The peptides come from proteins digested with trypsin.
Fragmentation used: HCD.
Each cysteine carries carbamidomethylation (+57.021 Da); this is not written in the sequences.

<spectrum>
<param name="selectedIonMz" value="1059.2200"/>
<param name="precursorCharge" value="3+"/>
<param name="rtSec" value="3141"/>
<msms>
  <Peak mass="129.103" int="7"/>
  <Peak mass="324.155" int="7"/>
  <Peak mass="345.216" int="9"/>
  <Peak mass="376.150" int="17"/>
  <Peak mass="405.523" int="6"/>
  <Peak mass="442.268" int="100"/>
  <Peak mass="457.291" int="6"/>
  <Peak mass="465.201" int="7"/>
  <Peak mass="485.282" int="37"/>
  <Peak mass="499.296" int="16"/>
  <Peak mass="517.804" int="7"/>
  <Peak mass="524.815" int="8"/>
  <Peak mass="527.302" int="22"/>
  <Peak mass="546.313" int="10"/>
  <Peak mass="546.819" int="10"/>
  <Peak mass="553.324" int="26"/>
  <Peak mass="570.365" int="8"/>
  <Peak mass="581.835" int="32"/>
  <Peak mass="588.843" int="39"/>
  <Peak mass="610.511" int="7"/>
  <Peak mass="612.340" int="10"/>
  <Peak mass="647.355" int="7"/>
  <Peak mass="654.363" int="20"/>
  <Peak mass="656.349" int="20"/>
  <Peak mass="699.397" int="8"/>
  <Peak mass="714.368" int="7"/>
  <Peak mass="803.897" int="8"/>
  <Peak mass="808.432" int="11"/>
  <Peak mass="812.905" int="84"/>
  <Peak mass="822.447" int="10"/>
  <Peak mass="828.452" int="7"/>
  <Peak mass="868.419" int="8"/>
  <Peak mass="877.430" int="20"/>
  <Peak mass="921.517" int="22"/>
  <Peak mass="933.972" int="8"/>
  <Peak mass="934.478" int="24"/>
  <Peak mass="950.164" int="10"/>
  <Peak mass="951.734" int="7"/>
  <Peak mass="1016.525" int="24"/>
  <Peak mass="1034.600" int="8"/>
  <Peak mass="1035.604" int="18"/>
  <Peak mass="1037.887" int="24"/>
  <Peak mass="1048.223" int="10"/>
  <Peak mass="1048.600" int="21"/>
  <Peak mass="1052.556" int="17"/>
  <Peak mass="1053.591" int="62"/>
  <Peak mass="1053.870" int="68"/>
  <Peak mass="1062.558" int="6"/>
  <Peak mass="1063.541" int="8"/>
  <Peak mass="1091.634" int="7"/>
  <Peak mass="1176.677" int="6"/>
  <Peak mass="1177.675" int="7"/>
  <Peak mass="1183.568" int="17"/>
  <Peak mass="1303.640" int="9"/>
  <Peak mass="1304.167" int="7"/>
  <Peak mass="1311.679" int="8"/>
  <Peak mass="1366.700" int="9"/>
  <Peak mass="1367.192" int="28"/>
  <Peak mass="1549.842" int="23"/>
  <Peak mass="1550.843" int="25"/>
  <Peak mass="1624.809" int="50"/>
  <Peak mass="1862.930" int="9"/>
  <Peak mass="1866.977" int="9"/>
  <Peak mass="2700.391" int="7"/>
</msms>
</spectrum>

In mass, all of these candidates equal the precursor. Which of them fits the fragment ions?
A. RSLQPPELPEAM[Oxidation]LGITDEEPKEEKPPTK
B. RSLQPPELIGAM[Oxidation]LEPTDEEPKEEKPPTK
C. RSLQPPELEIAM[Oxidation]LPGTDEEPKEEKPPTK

The answer is B, RSLQPPELIGAM[Oxidation]LEPTDEEPKEEKPPTK. Series b and y, matched ions: 13 for A, 22 for B and 14 for C.

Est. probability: 0.99
Assigned peaks:
  129.103 y1-18
  324.155 int. PPE
  345.216 y3
  442.268 y4
  457.291 a4
  485.282 b4
  517.804 b9^2
  527.302 y9^2
  546.313 b10^2
  546.819 b10^2 13C
  570.365 y5
  581.835 b11^2
  612.340 int. PKEEK
  656.349 y11^2
  699.397 y6
  803.897 y14-18^2
  808.432 b7
  812.905 y14^2
  828.452 y7
  868.419 y15-18^2
  877.430 y15^2
  921.517 b8
  933.972 y16^2
  1034.600 b9
  1037.887 parent-64^3
  1053.591 y9
  1091.634 b10
  1303.640 b23^2
  1311.679 y11
  1624.809 y14